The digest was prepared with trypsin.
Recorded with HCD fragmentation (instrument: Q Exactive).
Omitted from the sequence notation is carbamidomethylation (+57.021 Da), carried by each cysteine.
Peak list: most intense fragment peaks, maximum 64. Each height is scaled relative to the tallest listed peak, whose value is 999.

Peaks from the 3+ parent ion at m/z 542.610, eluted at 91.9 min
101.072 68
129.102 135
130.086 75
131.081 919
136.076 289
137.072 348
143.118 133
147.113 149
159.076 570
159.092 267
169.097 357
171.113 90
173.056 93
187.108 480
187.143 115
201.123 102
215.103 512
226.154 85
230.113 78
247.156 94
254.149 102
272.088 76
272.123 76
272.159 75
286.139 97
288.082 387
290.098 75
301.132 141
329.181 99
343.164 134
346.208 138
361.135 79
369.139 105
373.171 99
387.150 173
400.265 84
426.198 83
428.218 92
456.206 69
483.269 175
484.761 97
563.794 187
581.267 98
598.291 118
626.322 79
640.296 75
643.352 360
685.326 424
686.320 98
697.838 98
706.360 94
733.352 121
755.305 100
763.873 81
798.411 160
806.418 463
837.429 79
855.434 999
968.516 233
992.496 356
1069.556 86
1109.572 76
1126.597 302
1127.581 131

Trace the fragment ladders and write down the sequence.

Precursor m/z 542.610, charge 3+, neutral mass 1624.808 Da.

y ions read from the C-terminal end; the starting point is water plus a proton (19.018):
y1 147.113: +128.095 = K
y3 346.208: +199.095 = a mass that would fit A + Q
y4 483.269: +137.061 = H
y5 598.291: +115.022 = D
y6 685.326: +87.035 = S
y7 798.411: +113.085 = L/I
y8 855.434: +57.023 = G
y9 968.516: +113.082 = L/I
y10 1069.556: +101.040 = T
y11 1126.597: +57.041 = G
From the final y ion to the whole peptide (MH+): 499.22 = a gap, not read here

b series (read from the N-terminus; start 1.007, a proton):
b2 215.103: +214.096 = a mass that would fit D + V
b3 272.123: +57.020 = G
b4 387.150: +115.027 = D

Given the precursor mass, the b ion at 387.150 and the y ion at 1126.597 break bonds that are 113.08 apart: L/I

Combined: (214.096 Da)GDLGTLGLSDH(199.095 Da)K. These steps give only the mass of each gap. I and L are not distinguished.

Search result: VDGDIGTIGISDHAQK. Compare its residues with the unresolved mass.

- VD: calculated 214.095, observed 214.096
- AQ: calculated 199.096, observed 199.095
The whole peptide comes to 1624.806 Da, against 1624.808 measured.

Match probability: 99%
Fragment matches:
  855.434 y8+
  215.103 b2+
  187.108 a2+
  685.326 y6+
  288.082 internal DGD
  1126.597 y11+
  968.516 y9+
  563.794 y11++
  483.269 y4+
  387.150 b4+
  798.411 y7+
  147.113 y1+
  346.208 y3+
  129.102 y1-H2O+
  343.164 y6++
  143.118 internal IG-CO
  598.291 y5+
  369.139 b4-H2O+
  201.123 internal IS
  254.149 internal IGT-H2O
  329.181 y3-NH3+
  373.171 internal GISD
  581.267 y5-NH3+
  697.838 y14-NH3++
  484.761 y9++
  286.139 internal GDI
  706.360 y14++
  173.056 internal DG
  428.218 y8++
  171.113 internal IG
  1069.556 y10+
  763.873 y15++
  837.429 y8-H2O+
  272.123 b3+
  1109.572 y11-NH3+
  640.296 b7-H2O+
  130.086 y1-NH3+
  272.159 internal IGT
  101.072 immonium Q
Likely co-fragmented peptide: SAASDSIWYGADRPK [z=3] - b2+ 159.076, b3+ 230.113, y3+ 400.265, y6+ 643.352, y7+ 806.418, y8+ 992.496